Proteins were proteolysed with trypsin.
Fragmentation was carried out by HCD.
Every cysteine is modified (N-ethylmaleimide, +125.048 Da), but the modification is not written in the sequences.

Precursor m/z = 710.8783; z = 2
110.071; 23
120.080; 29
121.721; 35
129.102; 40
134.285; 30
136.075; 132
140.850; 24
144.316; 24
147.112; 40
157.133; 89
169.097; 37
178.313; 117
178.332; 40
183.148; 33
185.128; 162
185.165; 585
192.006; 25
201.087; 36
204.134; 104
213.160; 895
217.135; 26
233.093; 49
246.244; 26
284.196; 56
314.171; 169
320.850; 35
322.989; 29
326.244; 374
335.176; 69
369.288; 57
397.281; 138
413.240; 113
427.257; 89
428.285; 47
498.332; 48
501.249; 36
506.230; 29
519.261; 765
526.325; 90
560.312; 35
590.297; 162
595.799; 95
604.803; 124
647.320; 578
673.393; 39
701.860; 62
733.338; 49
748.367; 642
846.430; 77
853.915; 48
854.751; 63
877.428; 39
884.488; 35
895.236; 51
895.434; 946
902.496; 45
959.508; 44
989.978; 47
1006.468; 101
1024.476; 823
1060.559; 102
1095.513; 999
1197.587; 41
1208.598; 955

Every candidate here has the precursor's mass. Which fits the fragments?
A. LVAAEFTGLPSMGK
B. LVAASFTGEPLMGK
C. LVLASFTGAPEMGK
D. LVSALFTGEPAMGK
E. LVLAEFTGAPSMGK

(E)
The matched b and y ions number 9 for A, 7 for B, 10 for C, 6 for D and 18 for E.

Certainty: 99%
Peak assignments:
120.08  imm F
129.10  y1-H2O
147.11  y1
157.13  int LA-CO
169.10  int AP
185.13  int LA
185.17  a2
201.09  int AE
204.13  y2
213.16  b2
284.20  int VLA
314.17  int LAE
326.24  b3
335.18  y3
369.29  a4
397.28  b4
413.24  int VLAE
498.33  a5
501.25  y5-H2O
519.26  y5
526.33  b5
590.30  y6
595.80  y12-H2O²⁺
604.80  y12²⁺
647.32  y7
673.39  b6
748.37  y8
877.43  y9-H2O
884.49  b9-H2O
895.43  y9
902.50  b9
1006.47  y10-H2O
1024.48  y10
1095.51  y11
1208.60  y12